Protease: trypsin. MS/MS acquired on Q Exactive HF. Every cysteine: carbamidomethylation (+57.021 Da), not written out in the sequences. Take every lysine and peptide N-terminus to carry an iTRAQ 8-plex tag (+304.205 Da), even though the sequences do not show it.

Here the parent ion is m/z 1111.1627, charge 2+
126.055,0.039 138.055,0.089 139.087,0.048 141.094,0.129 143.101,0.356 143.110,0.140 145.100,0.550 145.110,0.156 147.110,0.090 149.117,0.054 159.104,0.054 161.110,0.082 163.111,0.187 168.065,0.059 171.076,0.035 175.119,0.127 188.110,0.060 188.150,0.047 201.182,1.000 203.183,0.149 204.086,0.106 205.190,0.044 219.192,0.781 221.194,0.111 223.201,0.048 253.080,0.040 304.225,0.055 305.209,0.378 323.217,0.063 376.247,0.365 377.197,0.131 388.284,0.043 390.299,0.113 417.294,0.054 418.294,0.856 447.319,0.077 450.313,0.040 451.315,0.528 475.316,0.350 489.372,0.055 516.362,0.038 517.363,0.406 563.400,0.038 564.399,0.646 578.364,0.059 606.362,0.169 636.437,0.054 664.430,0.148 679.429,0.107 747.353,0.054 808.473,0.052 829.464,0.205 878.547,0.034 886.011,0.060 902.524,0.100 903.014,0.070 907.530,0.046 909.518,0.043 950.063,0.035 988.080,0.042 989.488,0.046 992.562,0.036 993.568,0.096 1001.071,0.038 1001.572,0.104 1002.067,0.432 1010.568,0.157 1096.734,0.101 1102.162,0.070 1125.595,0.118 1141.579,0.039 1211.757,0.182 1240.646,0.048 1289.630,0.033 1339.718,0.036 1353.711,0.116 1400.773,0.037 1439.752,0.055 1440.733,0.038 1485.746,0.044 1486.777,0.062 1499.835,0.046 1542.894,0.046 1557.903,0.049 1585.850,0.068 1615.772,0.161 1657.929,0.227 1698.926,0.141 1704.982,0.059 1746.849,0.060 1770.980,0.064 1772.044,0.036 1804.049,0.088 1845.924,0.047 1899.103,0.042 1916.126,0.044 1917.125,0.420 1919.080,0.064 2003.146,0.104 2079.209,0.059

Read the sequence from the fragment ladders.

The neutral mass of the precursor (m/z 1111.1627, 2+) is 2220.311 Da.

y ladder, starting at 19.018 for water plus a proton, read from the C-terminus:
y1 451.315: +432.297 = K(+304.21)
y2 564.399: +113.084 = L/I
y3 679.429: +115.030 = D
y4 808.473: +129.044 = E
y5 909.518: +101.045 = T
y6 1010.568: +101.050 = T
y7 1125.595: +115.027 = D
y8 1557.903: +432.308 = K(+304.21)
y9 1704.982: +147.079 = F
y10 1804.049: +99.067 = V
What remains between the final y ion and the whole peptide (MH+)? 417.27 = L/I with the terminal +304.21

b series from the N-terminal end, starting value H+ (1.007):
b1 418.294: +417.287 = L/I with the terminal +304.21
b2 517.363: +99.069 = V
b3 664.430: +147.067 = F
b4 1096.734: +432.304 = K(+304.21)
b5 1211.757: +115.023 = D
b 1542.894: +331.137 = an unresolved gap
b 1657.929: +115.035 = D
Gap from the last b ion to MH+ - H2O: 545.38 = a gap, perhaps K(+304.21) + L/I

matched_peptide = IVFKDTTEDIK; calculated_mass = 2220.313 Da. The mass differences alone cannot distinguish L from I.

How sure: 99%
Fragment ions:
a1	390.299
b1	418.294
y1	451.315
a2	489.372
b2	517.363
y2	564.399
a3	636.437
b3	664.430
y3	679.429
y4	808.473
b9^2+	829.464
b10^2+	886.011
y10^2+	902.524
y5	909.518
y6-H2O	992.562
y6	1010.568
b4	1096.734
p-H2O^2+	1102.162
y7	1125.595
b5	1211.757
b8	1542.894
y8	1557.903
b9	1657.929
y9	1704.982
b10	1770.980
y10	1804.049